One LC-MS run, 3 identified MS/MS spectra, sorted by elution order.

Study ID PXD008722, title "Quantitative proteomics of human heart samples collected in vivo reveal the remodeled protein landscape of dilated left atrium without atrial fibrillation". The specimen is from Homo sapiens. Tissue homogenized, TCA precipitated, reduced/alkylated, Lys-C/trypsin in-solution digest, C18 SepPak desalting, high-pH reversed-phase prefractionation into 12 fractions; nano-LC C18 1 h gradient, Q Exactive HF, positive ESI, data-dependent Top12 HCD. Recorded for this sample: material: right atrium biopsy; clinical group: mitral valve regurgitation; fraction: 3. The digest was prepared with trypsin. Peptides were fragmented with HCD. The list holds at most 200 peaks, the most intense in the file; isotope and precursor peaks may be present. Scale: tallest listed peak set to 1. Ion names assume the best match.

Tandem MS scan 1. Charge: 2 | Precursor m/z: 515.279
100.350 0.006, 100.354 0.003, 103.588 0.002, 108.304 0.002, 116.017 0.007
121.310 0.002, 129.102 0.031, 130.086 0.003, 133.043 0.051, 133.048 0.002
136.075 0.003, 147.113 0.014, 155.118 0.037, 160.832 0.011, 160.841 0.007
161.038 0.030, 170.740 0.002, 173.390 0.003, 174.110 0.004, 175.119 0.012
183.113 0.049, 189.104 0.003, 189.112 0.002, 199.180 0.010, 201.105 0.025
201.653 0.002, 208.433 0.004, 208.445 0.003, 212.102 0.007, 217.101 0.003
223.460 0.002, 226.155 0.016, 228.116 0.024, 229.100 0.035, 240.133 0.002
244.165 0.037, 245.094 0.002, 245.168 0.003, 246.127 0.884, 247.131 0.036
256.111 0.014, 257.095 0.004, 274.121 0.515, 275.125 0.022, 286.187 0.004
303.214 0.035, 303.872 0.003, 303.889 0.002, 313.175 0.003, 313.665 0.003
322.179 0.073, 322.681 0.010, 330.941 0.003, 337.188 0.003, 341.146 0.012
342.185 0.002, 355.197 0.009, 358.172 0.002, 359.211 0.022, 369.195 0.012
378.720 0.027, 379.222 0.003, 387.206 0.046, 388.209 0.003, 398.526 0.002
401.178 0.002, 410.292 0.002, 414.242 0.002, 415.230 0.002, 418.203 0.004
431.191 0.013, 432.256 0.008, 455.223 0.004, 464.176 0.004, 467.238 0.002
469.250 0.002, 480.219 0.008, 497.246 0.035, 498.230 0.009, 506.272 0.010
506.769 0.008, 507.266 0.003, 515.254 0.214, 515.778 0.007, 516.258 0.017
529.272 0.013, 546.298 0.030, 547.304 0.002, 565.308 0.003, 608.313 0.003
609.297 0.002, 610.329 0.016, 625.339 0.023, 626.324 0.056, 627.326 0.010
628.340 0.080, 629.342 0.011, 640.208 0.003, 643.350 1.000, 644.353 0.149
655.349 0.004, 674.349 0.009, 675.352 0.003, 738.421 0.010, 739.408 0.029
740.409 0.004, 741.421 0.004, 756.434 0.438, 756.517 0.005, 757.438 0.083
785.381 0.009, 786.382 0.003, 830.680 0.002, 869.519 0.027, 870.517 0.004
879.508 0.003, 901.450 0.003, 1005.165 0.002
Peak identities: y1-H2O at 129.102; y1-NH3 at 130.086; a1 at 133.043; y1 at 147.113; internal-PN at 212.102; a2 at 246.127; a2 isotope at 247.131; b2-H2O at 256.111; b2 at 274.121; b2 isotope at 275.125; y2-NH3 at 286.187; y2 at 303.214; y5-H2O 2+ at 313.175; y5-NH3 2+ at 313.665; y5 2+ at 322.179; y5 2+ isotope at 322.681; internal-PNE at 341.146; a3 at 359.211; b3-H2O at 369.195; y6 2+ at 378.720; y6 2+ isotope at 379.222; b3 at 387.206; b3 isotope at 388.209; y3-H2O at 414.242; y3-NH3 at 415.230; y3 at 432.256; internal-PNER at 497.246; precursor-H2O 2+ at 506.272; precursor-H2O 2+ isotope at 506.769; precursor-H2O 2+ 2nd isotope at 507.266; y4-NH3 at 529.272; y4 at 546.298; y4 isotope at 547.304; y5-H2O at 625.339; y5-NH3 at 626.324; y5-NH3 isotope at 627.326; y5 at 643.350; y5 isotope at 644.353; y6-H2O at 738.421; y6-NH3 at 739.408; y6-NH3 isotope at 740.409; y6 at 756.434; y6 isotope at 757.438; y7 at 869.519; y7 isotope at 870.517
Peptide matches:
1) C(+57.02)IIPNERK | very strong, 99%
Cleavages seen: 7 of 7 | Taxon: Homo sapiens

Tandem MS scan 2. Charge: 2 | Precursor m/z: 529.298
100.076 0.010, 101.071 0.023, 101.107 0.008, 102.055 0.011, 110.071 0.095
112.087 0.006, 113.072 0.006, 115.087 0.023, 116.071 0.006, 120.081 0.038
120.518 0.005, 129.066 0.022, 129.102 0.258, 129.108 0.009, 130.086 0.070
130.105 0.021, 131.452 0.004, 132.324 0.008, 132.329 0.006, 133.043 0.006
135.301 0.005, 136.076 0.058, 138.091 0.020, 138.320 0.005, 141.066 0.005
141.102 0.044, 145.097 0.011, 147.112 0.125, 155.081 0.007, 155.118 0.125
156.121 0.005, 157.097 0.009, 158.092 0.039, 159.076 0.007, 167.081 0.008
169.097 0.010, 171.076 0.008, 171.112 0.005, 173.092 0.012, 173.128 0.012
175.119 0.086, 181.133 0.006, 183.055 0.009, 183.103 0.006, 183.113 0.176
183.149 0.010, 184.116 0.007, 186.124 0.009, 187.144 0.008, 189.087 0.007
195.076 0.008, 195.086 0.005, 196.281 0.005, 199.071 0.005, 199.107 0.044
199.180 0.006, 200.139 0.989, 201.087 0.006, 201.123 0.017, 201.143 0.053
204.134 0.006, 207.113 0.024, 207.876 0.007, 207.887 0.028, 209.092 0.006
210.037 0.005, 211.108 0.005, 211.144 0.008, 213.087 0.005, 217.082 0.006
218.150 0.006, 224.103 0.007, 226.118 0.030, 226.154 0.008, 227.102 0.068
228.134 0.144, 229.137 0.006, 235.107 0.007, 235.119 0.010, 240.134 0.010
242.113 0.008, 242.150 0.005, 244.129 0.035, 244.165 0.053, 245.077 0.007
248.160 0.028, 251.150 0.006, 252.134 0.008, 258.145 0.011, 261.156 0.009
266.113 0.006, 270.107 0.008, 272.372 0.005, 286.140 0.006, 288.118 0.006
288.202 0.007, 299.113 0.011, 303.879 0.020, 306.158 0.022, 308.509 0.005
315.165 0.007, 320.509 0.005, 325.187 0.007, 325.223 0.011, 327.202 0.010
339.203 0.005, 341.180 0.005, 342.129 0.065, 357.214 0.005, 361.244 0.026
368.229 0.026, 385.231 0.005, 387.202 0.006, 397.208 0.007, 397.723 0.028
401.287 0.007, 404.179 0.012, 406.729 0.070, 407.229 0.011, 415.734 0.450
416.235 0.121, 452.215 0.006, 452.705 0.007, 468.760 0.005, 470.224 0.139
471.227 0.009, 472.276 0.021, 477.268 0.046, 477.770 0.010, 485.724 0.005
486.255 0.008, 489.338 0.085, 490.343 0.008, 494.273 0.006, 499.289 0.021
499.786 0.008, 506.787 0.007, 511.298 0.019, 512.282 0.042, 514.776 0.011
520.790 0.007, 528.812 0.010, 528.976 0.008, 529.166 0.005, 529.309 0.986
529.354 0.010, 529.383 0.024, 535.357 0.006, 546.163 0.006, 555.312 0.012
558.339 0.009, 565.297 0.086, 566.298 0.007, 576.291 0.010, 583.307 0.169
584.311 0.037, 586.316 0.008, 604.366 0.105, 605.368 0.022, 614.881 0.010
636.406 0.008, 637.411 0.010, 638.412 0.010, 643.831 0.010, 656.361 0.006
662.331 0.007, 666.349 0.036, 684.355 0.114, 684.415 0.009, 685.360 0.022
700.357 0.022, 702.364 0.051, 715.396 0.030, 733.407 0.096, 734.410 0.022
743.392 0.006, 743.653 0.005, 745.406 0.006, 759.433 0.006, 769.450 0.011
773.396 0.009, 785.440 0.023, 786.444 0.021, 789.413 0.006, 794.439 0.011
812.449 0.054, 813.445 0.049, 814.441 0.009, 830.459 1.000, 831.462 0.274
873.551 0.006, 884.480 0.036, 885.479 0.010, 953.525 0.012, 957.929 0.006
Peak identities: K immonium at 101.107; E immonium at 102.055; y1-H2O at 129.102; y1-NH3 at 130.086; y1-H2O isotope at 130.105; y1 at 147.112; internal-LP-CO at 183.149; internal-PE-CO at 199.107; a2 at 200.139; a2 isotope at 201.143; internal-PE-H2O at 209.092; b2-NH3 at 211.108; internal-LP at 211.144; internal-ED-CO at 217.082; internal-PE at 227.102; b2 at 228.134; b2 isotope at 229.137; internal-DK at 244.129; internal-ED at 245.077; y2 at 248.160; b3 at 325.187; internal-PED at 342.129; internal-DKL at 357.214; y3 at 361.244; b7-NH3 2+ at 397.208; y7-H2O 2+ at 406.729; y7-H2O 2+ isotope at 407.229; y7 2+ at 415.734; y7 2+ isotope at 416.235; internal-PEDK at 470.224; internal-PEDK isotope at 471.227; y8 2+ at 472.276; internal-EDKL at 486.255; y4 at 489.338; y4 isotope at 490.343; internal-PEDKL at 583.307; internal-PEDKL isotope at 584.311; y5 at 604.366; y5 isotope at 605.368; internal-PEDKLT at 684.355; internal-PEDKLT isotope at 685.360; y6-H2O at 715.396; y6 at 733.407; y6 isotope at 734.410; y7-H2O at 812.449; y7 at 830.459; y7 isotope at 831.462
Peptide matches:
1) NLPEDKLTK | very strong, 99%
Cleavages seen: 8 of 8 | Taxon: Homo sapiens

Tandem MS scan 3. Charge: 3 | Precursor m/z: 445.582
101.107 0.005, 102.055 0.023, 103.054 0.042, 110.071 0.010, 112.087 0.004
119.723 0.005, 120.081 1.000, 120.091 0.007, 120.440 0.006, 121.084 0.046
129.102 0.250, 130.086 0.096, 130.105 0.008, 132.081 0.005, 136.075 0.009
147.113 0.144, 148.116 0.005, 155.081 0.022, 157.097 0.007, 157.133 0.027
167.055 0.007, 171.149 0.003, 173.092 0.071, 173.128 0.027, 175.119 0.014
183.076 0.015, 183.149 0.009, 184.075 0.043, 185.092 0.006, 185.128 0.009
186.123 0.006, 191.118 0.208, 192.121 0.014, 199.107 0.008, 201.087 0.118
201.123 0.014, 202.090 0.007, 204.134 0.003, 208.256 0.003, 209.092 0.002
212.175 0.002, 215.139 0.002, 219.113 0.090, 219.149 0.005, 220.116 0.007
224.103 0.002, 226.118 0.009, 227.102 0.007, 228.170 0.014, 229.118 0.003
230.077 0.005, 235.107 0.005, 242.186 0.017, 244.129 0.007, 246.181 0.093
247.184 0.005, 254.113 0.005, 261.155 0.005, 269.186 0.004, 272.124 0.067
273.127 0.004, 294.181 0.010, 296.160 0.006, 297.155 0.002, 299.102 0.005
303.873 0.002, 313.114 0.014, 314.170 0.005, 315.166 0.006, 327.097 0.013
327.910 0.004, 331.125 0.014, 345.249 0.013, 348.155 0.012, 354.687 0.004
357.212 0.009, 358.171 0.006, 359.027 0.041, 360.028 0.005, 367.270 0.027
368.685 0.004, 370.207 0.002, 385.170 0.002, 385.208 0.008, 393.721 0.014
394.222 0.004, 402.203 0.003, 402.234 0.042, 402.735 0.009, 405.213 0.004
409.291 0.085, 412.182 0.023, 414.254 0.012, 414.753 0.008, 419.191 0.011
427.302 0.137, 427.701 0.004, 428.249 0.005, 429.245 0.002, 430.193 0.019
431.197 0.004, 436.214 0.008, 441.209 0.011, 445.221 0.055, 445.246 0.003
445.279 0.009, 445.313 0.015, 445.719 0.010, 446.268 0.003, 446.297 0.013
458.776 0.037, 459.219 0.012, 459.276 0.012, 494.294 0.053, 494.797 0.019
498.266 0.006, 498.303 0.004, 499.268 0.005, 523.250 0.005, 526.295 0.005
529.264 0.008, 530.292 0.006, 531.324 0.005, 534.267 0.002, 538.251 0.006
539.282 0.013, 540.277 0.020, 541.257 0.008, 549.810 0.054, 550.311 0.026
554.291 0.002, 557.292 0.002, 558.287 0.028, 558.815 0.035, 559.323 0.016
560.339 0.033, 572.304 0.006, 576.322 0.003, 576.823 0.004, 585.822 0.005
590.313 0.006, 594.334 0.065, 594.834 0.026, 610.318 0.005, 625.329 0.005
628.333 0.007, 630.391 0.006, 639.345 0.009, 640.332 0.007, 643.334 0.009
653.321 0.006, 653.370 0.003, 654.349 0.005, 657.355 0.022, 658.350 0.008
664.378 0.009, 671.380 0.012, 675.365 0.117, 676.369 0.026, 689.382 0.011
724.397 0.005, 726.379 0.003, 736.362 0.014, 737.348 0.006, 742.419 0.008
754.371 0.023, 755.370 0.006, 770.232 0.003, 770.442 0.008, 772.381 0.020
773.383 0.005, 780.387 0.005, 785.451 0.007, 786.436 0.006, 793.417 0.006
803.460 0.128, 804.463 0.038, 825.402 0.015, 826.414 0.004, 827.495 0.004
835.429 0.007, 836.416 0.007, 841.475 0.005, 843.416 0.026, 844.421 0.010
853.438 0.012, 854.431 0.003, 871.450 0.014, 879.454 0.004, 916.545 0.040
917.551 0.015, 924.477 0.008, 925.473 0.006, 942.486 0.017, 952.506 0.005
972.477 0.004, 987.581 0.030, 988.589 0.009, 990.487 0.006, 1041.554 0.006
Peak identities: K immonium at 101.107; E immonium at 102.055; F immonium at 120.081; F immonium isotope at 121.084; y1-H2O at 129.102; y1-NH3 at 130.086; y1-H2O isotope at 130.105; y1 at 147.113; y1 isotope at 148.116; internal-AL-CO at 157.133; internal-AE-CO at 173.092; y3 2+ at 173.128; internal-AE-H2O at 183.076; internal-AL at 185.128; a2 at 191.118; a2 isotope at 192.121; internal-AE at 201.087; internal-TV at 201.123; internal-AE isotope at 202.090; y4-NH3 2+ at 215.139; b2 at 219.113; b2 isotope at 220.116; y2-H2O at 228.170; internal-DN at 230.077; internal-LK at 242.186; internal-KD at 244.129; y2 at 246.181; y2 isotope at 247.184; internal-AEA-H2O at 254.113; internal-AEA at 272.124; internal-AEA isotope at 273.127; internal-EAL-H2O at 296.160; internal-NTV-H2O at 297.155; internal-DNT-H2O at 313.114; internal-EAL at 314.170; internal-NTV at 315.166; internal-DNT at 331.125; y3 at 345.249; b3 at 348.155; internal-LKD at 357.212; internal-KDN at 358.171; internal-AEAL at 385.208; y7-NH3 2+ at 393.721; y7-NH3 2+ isotope at 394.222; y7 2+ at 402.234; y7 2+ isotope at 402.735; b4 at 419.191; internal-ALKD at 428.249; internal-DNTV at 430.193; internal-DNTV isotope at 431.197; b8-H2O 2+ at 436.214; y8 2+ at 458.776; internal-KDNT at 459.219; y8 2+ isotope at 459.276; y9 2+ at 494.294; y9 2+ isotope at 494.797; y10-H2O 2+ at 549.810; y10-H2O 2+ isotope at 550.311; y10 2+ at 558.815; y5 at 560.339; y11-NH3 2+ at 585.822; y11 2+ at 594.334; y11 2+ isotope at 594.834; y6-H2O at 657.355; y6 at 675.365; y6 isotope at 676.369; y7-H2O at 785.451; y7-NH3 at 786.436; y7 at 803.460; y7 isotope at 804.463; y8 at 916.545; y8 isotope at 917.551; b9-H2O at 972.477; y9 at 987.581; y9 isotope at 988.589; b9 at 990.487
Peptide matches:
1) FAEALKDNTVVK | very strong, 99%
Cleavages seen: 10 of 11 | Taxon: Homo sapiens